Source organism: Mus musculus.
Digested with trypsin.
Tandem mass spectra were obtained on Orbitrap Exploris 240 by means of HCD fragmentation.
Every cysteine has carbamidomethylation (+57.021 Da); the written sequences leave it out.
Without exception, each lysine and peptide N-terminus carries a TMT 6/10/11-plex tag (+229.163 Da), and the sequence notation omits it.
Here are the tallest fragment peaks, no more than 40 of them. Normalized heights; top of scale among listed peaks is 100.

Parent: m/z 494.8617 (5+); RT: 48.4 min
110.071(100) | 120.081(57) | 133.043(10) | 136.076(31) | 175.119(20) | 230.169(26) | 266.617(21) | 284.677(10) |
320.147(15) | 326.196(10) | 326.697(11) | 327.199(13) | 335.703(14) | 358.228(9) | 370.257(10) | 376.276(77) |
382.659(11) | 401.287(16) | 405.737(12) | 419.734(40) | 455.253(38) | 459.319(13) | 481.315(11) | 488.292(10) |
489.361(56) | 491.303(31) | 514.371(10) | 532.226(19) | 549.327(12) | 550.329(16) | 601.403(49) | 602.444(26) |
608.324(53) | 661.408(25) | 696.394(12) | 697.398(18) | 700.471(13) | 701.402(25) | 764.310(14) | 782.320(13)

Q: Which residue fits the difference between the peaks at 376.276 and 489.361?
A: They sit 113.085 apart, and that matches leucine or isoleucine (L/I) (residue mass 113.084).

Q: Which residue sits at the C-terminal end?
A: Lysine (K)

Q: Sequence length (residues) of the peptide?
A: 17 amino acid residues.

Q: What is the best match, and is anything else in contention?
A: QLTEHAVEGDCDFHILK
Match probability: 99%
Not ruled out: nothing close

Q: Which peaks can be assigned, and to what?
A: imm. H at 110.071 | imm. F at 120.081 | imm. C(cam) at 133.043 | intact tag at 230.169 | b_1 at 358.228 | y_4^2 at 370.257 | y_1 at 376.276 | b_5^2 at 419.734 | b_6^2 at 455.253 | y_2 at 489.361 | y_3 at 602.444 | b_4 at 701.402

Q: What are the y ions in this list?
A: y1, y2, y3 and y4.

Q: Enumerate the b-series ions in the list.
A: b1, b4, b5 and b6.

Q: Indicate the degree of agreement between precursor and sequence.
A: Expected m/z 494.8618; deviation -0.3 ppm.